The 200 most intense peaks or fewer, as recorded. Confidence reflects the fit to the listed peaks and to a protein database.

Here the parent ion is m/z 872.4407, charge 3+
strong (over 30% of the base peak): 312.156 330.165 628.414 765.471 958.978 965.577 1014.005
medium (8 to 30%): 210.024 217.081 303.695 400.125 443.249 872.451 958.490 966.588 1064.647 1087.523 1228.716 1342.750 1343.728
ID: DTIIEQC(+57.02)EQGVDYVTVHAGVLLR 0.90
Mods: carbamidomethylation on C7; Elemental formula: C113H183N31O38S; Theoretical neutral mass: 2614.3061 Da; Precursor error: -2.2 ppm; Intensity explained: 76%; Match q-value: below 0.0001; Source protein: Phosphomethylpyrimidine synthase (thiC, A0A9R0P6K7); Residues: 216-238; Taxon: Amycolatopsis mediterranei; Precursor neutral mass: 2614.300 Da
Fragment matches: 217.081 = b_2, 312.156 = b_3-H2O, 330.165 = b_3, 443.249 = b_4, 628.414 = y_6, 765.471 = y_7, 958.490 = y_17++, 965.577 = y_9, 966.588 = y_9 isotope, 1014.005 = y_18-NH3++, 1064.647 = y_10, 1342.750 = y_12

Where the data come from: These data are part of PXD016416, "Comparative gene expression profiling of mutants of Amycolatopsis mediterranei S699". The biological material was derived from Amycolatopsis mediterranei S699. The proteins underwent trypsin digestion. Spectrometer: Q Exactive.